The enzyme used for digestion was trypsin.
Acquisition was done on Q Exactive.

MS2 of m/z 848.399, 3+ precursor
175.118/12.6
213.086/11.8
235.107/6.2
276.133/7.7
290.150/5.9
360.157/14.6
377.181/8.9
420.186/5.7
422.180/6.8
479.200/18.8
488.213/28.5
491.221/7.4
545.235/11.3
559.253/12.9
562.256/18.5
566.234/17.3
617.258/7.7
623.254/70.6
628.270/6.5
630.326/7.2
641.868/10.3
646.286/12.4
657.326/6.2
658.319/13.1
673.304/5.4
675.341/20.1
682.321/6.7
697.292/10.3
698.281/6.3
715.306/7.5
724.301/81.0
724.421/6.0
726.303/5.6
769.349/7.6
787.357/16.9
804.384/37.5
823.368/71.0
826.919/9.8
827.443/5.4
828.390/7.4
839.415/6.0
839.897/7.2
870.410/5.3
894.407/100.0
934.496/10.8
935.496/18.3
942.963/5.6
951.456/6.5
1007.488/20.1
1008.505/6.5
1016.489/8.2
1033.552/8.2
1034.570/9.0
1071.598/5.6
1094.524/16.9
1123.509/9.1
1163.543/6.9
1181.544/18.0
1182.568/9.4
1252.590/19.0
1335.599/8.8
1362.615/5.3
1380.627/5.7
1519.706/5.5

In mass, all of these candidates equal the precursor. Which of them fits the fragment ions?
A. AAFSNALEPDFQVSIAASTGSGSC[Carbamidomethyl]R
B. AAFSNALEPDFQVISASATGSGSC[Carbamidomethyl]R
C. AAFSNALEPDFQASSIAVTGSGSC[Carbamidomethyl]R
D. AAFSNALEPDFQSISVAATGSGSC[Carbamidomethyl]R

Which one? C, AAFSNALEPDFQASSIAVTGSGSC[Carbamidomethyl]R.

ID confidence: 0.99
Fragment ions:
175.118: y1
213.086: internal PD
235.107: internal FS
276.133: internal FQ
290.150: b3
377.181: b4
420.186: internal AFSN
422.180: y3
479.200: y4
488.213: internal PDFQ
491.221: b5
545.235: b6-NH3
562.256: b6
566.234: y5
623.254: y6
657.326: b7-H2O
658.319: b7-NH3
675.341: b7
682.321: y14-NH3²⁺
724.301: y7
787.357: b8-NH3
804.384: b8
823.368: y8
870.410: y17²⁺
894.407: y9
1007.488: y10
1094.524: y11
1163.543: b11
1181.544: y12
1252.590: y13
1362.615: b13